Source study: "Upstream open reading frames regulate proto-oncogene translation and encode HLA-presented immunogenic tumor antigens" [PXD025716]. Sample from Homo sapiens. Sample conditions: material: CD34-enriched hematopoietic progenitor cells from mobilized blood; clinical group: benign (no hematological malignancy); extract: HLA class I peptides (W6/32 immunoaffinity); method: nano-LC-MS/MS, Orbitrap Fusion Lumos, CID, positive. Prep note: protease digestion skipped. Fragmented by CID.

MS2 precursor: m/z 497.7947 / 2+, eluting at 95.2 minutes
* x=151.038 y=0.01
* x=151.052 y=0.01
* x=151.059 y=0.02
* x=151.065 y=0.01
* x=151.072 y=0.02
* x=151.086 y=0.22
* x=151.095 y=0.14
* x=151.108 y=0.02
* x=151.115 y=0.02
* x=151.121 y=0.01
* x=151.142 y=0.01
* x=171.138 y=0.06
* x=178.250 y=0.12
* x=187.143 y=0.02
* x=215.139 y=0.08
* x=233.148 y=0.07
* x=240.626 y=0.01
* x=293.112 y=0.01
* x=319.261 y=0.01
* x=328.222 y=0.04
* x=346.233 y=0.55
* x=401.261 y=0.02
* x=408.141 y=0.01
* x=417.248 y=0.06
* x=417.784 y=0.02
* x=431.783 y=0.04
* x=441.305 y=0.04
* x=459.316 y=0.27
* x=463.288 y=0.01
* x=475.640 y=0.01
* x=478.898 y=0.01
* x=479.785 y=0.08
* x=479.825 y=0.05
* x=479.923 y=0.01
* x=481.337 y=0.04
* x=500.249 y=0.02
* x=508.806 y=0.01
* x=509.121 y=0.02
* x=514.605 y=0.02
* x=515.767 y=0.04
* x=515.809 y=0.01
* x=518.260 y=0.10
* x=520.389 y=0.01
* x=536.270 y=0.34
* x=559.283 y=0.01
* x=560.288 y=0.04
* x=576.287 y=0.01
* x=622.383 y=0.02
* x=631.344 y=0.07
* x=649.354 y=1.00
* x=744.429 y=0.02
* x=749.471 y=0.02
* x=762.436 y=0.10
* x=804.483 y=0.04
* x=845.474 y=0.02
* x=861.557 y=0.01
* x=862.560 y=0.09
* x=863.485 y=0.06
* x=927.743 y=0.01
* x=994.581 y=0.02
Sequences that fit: {"ATISYILTL": "90%", "FTSSLILTL": "5%"}
Calculated monoisotopic mass: 993.5746 Da | Error: +0.2 ppm | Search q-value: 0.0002 | Protein match: Vacuolar protein sorting-associated protein 51 homolog (VPS51, Q9UID3) | Protein positions: 537-545 | Residues whose order the peaks leave open: A1-S4
Ion assignments (first sequence): 649.354 -> b6, 346.233 -> y3, 536.270 -> b5, 459.316 -> y4, 762.436 -> b7, 518.260 -> b5-H2O, 215.139 -> y2-H2O, 233.148 -> y2, 631.344 -> b6-H2O, 863.485 -> b8, 328.222 -> y3-H2O, 804.483 -> y7-H2O, 441.305 -> y4-H2O, 744.429 -> b7-H2O, 845.474 -> b8-H2O, 622.383 -> y5, 994.581 -> precursor